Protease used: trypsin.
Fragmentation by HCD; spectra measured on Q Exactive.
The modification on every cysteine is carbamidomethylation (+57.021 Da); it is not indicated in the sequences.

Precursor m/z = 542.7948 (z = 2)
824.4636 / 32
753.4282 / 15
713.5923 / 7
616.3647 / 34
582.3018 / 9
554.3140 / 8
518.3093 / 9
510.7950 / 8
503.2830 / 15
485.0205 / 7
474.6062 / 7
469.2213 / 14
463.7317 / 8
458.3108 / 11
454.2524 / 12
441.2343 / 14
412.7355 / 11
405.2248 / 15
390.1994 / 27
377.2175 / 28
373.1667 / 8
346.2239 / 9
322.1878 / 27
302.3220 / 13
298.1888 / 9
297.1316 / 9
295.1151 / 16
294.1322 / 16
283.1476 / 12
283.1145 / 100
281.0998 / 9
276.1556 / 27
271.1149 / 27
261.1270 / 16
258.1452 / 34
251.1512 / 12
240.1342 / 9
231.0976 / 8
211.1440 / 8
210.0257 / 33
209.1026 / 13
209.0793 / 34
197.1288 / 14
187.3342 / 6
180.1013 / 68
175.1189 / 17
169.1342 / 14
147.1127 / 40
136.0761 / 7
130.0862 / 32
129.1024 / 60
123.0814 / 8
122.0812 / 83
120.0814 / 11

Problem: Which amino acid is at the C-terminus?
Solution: Lysine [K].

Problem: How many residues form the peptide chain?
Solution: 9 residues in total.

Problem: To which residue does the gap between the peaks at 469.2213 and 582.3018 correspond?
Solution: Observed 113.0805, residue mass 113.0841, matched to leucine or isoleucine (L/I).

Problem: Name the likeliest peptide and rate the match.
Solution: LM[Oxidation]AHLINEK (prob. 99%)

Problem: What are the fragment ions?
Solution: 147.1127: y1, 276.1556: y2, 390.1994: y3, 503.2830: y4, 616.3647: y5, 753.4282: y6, 377.2175: y6^2+, 824.4636: y7, 412.7355: y7^2+, 261.1270: b2, 469.2213: b4, 582.3018: b5, 405.2248: b7^2+, 129.1024: y1-H2O, 130.0862: y1-NH3, 258.1452: y2-H2O, 197.1288: b2-CH4SO, 518.3093: b5-CH4SO, 554.3140: a5, 510.7950: precursor-CH4SO^2+, 322.1878: int AHL

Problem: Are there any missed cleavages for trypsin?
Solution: No.